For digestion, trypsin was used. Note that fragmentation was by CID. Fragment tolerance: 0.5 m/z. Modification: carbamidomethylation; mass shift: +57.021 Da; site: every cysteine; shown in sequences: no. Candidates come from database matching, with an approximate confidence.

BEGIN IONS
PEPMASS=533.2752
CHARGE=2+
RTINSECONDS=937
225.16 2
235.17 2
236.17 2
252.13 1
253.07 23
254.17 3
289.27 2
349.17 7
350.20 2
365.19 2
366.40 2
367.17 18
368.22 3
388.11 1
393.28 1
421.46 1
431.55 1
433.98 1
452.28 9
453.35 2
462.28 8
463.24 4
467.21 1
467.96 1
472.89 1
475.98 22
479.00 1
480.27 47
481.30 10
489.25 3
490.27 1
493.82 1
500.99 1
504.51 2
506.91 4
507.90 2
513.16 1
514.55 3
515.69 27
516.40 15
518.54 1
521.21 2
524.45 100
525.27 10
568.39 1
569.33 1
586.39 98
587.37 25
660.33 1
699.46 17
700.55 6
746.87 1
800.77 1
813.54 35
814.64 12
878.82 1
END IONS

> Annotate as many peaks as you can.
- y4, 489.25
- y5, 586.39
- y6, 699.46
- y7, 813.54
- y8^2, 475.98
- b2, 253.07
- b3, 367.17
- b4, 480.27
- b2-H2O, 235.17
- b3-H2O, 349.17
- b4-H2O, 462.28
- a4, 452.28
- parent-H2O^2, 524.45
- b3+i, 368.22
- b4+i, 481.30
- y4+i, 490.27
- y5+i, 587.37
- y6+i, 700.55
- y7+i, 814.64

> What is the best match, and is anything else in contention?
DHNIPTVNR
Match confidence: 99%

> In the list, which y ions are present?
y4, y5, y6, y7 and y8.

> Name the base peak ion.
The m/z 524.45 peak is parent-H2O^2, meaning the whole peptide after loss of water.

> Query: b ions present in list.
b2, b3 and b4.

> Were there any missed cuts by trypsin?
Zero.